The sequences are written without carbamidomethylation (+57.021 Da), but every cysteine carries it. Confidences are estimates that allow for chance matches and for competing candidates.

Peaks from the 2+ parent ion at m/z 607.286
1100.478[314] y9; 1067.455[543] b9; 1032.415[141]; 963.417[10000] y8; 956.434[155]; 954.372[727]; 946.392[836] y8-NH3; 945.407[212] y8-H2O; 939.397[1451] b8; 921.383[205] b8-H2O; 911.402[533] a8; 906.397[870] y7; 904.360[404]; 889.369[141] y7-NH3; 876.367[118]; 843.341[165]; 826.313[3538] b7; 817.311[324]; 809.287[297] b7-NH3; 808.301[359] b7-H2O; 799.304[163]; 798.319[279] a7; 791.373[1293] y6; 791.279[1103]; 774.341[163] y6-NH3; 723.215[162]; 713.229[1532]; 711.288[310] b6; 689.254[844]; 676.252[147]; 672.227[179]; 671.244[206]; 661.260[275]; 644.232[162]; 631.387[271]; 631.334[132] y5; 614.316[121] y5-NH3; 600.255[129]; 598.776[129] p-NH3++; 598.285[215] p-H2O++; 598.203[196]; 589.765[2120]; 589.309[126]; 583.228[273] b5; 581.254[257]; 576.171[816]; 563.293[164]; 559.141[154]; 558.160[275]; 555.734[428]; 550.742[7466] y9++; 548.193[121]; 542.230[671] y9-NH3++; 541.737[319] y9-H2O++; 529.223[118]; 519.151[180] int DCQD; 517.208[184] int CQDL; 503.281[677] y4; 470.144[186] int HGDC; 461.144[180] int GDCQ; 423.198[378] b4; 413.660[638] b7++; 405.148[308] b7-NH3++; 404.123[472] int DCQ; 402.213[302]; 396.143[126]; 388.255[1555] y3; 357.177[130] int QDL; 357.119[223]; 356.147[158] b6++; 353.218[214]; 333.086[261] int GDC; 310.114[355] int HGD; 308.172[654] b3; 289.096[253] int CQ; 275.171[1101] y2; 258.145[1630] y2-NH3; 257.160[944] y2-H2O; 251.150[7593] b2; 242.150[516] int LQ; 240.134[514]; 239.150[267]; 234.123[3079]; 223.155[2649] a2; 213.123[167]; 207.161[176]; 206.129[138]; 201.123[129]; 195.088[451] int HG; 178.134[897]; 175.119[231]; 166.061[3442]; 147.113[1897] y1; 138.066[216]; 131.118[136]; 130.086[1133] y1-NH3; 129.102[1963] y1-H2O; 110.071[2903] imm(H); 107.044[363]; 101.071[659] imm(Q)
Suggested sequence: LHGDCQDLQK
Confidence: 99%
PTMs: only the fixed ones; Chemical formula: C49H80N16O18S; Calculated monoisotopic mass: 1212.5557 Da; Explained intensity: 73%; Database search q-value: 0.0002; Taxon: Homo sapiens; Order not shown by the fragments: none

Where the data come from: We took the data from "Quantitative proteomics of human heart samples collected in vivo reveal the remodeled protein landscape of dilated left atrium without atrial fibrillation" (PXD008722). The sample was sourced from Homo sapiens. Sample conditions: material: right atrium biopsy; clinical group: mitral valve regurgitation; fraction: 9. The protease here was trypsin. Which instrument and fragmentation? Q Exactive and HCD.